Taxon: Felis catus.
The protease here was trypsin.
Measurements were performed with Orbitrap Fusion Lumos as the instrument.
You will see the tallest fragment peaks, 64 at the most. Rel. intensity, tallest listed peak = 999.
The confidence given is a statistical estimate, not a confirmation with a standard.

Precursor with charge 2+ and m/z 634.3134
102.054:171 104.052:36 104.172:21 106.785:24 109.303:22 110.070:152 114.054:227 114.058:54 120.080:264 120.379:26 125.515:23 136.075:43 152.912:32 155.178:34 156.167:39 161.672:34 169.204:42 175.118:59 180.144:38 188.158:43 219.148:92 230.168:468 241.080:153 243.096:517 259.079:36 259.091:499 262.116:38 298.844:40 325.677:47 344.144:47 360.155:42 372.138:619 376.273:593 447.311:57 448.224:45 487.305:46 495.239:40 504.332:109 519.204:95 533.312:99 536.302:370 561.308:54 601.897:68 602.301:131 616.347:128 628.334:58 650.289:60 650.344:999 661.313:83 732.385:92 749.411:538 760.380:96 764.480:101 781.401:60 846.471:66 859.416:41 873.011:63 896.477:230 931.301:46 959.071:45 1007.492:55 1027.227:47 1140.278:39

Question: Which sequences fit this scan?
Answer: (ac)-AEEFVNC(cam)K(tmt)
Confidence: 99%

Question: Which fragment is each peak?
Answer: imm E at 102.054 | b1 at 114.054 | imm F at 120.080 | whole tag at 230.168 | int. EE-H2O at 241.080 | b2 at 243.096 | int. EE at 259.091 | a3 at 344.144 | b3 at 372.138 | y1 at 376.273 | b4 at 519.204 | y2 at 536.302 | y3 at 650.344 | y4-NH3 at 732.385 | y4 at 749.411 | y5 at 896.477

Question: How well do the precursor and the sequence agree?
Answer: Calculation gives m/z 634.3131, hence an error of +0.4 ppm.